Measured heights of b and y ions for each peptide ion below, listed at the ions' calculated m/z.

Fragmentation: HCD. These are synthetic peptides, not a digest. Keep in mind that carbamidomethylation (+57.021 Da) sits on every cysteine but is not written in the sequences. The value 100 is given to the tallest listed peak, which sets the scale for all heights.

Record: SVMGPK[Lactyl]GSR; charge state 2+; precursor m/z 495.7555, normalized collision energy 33
```text
  175.119 <24> [y1]
  187.108 <37> [b2]
  262.151 <1> [y2]
  308.674 <33> [y5(2+)]
  318.148 <2> [b3]
  319.172 <14> [y3]
  337.185 <24> [y6(2+)]
  365.184 <2> [b7(2+)]
  375.170 <1> [b4]
  402.705 <20> [y7(2+)]
  519.289 <5> [y4]
  616.341 <40> [y5]
  673.363 <96> [y6]
  804.403 <100> [y7]
```

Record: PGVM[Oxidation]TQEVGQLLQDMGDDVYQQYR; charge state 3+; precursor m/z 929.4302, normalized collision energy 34
```text
  155.081 <7> [b2]
  175.119 <100> [y1]
  254.150 <6> [b3]
  338.182 <14> [y2]
  401.185 <13> [b4]
  466.241 <11> [y3]
  594.299 <11> [y4]
  757.363 <23> [y5]
  759.320 <14> [y12(2+)]
  759.334 <14> [b7]
  856.431 <12> [y6]
  858.403 <19> [b8]
  915.424 <14> [b9]
  971.458 <13> [y7]
  1043.483 <17> [b10]
  1086.485 <11> [y8]
  1143.506 <20> [y9]
  1156.567 <10> [b11]
  1193.553 <18> [y20(2+)]
  1274.547 <11> [y10]
  1389.574 <18> [y11]
```

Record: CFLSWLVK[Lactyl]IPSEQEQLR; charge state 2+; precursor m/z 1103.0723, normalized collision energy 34
```text
  175.119 <23> [y1]
  416.262 <6> [y3]
  673.363 <8> [y5]
  986.490 <100> [y8]
  1016.016 <88> [b16(2+)]
  1099.574 <25> [y9]
  1299.690 <37> [y10]
  1398.759 <25> [y11]
  1511.843 <9> [y12]
```

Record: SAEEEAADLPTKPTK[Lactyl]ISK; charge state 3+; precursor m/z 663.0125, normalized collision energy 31
```text
  147.113 <8> [y1]
  159.076 <65> [b2]
  234.145 <17> [y2]
  288.119 <20> [b3]
  324.700 <1> [y5(2+)]
  347.229 <5> [y3]
  373.226 <2> [y6(2+)]
  417.162 <5> [b4]
  437.274 <2> [y7(2+)]
  536.324 <20> [y9(2+)]
  546.204 <3> [b5]
  592.866 <19> [y10(2+)]
  617.241 <2> [b6]
  621.796 <1> [b12(2+)]
  648.393 <2> [y5]
  650.380 <15> [y11(2+)]
  685.898 <17> [y12(2+)]
  688.278 <2> [b7]
  720.846 <100> [b14(2+)]
  721.417 <56> [y13(2+)]
  745.445 <18> [y6]
  785.938 <20> [y14(2+)]
  803.305 <1> [b8]
  850.459 <20> [y15(2+)]
  873.540 <3> [y7]
  914.981 <10> [y16(2+)]
  916.389 <1> [b9]
  974.588 <1> [y8]
  1071.641 <28> [y9]
  1114.490 <1> [b11]
  1184.725 <4> [y10]
  1242.585 <1> [b12]
  1299.752 <2> [y11]
  1441.826 <1> [y13]
  1570.869 <1> [y14]
```

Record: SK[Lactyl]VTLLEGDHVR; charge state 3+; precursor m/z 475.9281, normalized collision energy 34
```text
  175.119 <33> [y1]
  206.127 <8> [y3(2+)]
  263.640 <2> [y4(2+)]
  274.187 <10> [y2]
  288.155 <59> [b2]
  292.151 <9> [y5(2+)]
  356.672 <5> [y6(2+)]
  387.224 <16> [b3]
  411.246 <49> [y3]
  413.214 <17> [y7(2+)]
  469.756 <10> [y8(2+)]
  488.271 <8> [b4]
  520.280 <10> [y9(2+)]
  526.273 <7> [y4]
  569.814 <4> [y10(2+)]
  583.295 <82> [y5]
  601.356 <7> [b5]
  712.337 <100> [y6]
  825.421 <86> [y7]
  938.505 <30> [y8]
  1039.553 <14> [y9]
```

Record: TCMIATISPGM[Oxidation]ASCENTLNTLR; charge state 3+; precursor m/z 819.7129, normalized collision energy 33
```text
  175.119 <100> [y1]
  262.086 <5> [b2]
  288.203 <39> [y2]
  389.251 <32> [y3]
  503.294 <81> [y4]
  616.378 <50> [y5]
  639.809 <5> [y11(2+)]
  717.425 <41> [y6]
  831.468 <72> [y7]
  960.511 <80> [y8]
  1178.542 <53> [y21(2+)]
```

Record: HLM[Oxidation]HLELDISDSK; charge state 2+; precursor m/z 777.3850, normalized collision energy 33
```text
  147.113 <52> [y1]
  234.145 <100> [y2]
  251.150 <76> [b2]
  349.172 <18> [y3]
  398.186 <17> [b3]
  436.204 <39> [y4]
  503.245 <32> [b8(2+)]
  535.245 <13> [b4]
  549.288 <29> [y5]
  578.796 <10> [y10(2+)]
  648.329 <11> [b5]
  906.441 <29> [y8]
  1005.482 <36> [b8]
  1019.526 <28> [y9]
  1156.584 <29> [y10]
  1303.620 <14> [y11]
  1320.625 <9> [b11]
  1407.657 <7> [b12]
```

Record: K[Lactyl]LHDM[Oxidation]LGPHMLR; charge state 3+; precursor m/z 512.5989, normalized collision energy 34
```text
  175.119 <100> [y1]
  283.650 <5> [b4(2+)]
  288.203 <18> [y2]
  314.207 <13> [b2]
  357.168 <5> [b5(2+)]
  419.243 <15> [y3]
  451.266 <11> [b3]
  556.302 <83> [y4]
  566.293 <15> [b4]
  611.795 <15> [y10(2+)]
  710.377 <28> [y6]
```

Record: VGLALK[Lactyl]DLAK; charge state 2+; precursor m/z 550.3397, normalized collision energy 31
```text
  147.113 <26> [y1]
  157.097 <33> [b2]
  218.150 <11> [y2]
  270.181 <39> [b3]
  323.692 <1> [y5(2+)]
  331.234 <17> [y3]
  341.218 <11> [b4]
  380.234 <12> [y6(2+)]
  415.753 <7> [y7(2+)]
  446.261 <20> [y4]
  454.302 <5> [b5]
  472.295 <8> [y8(2+)]
  477.287 <6> [b9(2+)]
  646.377 <53> [y5]
  654.419 <4> [b6]
  759.461 <64> [y6]
  769.445 <3> [b7]
  830.498 <100> [y7]
  943.582 <18> [y8]
  953.567 <1> [b9]
  1000.604 <54> [y9]
```